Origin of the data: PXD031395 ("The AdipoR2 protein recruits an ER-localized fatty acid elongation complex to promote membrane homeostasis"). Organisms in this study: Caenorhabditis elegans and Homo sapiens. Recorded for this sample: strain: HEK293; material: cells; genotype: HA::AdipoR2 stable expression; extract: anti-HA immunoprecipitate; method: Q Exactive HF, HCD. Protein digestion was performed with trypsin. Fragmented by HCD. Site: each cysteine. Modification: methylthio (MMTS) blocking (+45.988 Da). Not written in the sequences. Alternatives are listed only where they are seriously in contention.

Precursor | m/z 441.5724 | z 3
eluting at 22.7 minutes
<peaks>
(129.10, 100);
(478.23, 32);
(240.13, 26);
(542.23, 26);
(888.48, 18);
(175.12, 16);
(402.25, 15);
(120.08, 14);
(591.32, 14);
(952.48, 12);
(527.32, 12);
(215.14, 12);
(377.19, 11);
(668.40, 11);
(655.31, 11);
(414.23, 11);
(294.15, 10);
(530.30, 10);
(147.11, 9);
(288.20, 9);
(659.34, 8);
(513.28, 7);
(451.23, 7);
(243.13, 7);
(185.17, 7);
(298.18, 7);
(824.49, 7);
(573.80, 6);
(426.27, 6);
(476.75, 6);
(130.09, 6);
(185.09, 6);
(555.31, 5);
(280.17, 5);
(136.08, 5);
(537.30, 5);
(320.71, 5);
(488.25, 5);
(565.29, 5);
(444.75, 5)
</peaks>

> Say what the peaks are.
y1 (147.11) | y2 (294.15) | y4 (542.23) | y5 (655.31) | y8 (952.48) | y8(2+) (476.75) | b2 (243.13) | b5 (555.31) | b6 (668.40) | y1-H2O (129.10) | y1-NH3 (130.09) | y3-CH4SO (377.19) | y4-CH4SO (478.23) | y5-CH4SO (591.32) | y8-CH4SO (888.48) | y8-CH4SO(2+) (444.75) | b5-H2O (537.30) | a2 (215.14) | a5 (527.32) | int. PSL-H2O (280.17) | int. PSL (298.18) | int. KPSL (426.27) | int. PSLLTM[Oxidation] (659.34)

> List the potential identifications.
IEKPSLLTM[Oxidation]M[Oxidation]K
Confidence: near certain
Alternatives: -

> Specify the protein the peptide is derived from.
Protein S100-A7A (S100A7A, Q86SG5, Homo sapiens), residues 27 to 37; number of other genes with the same peptide: 1.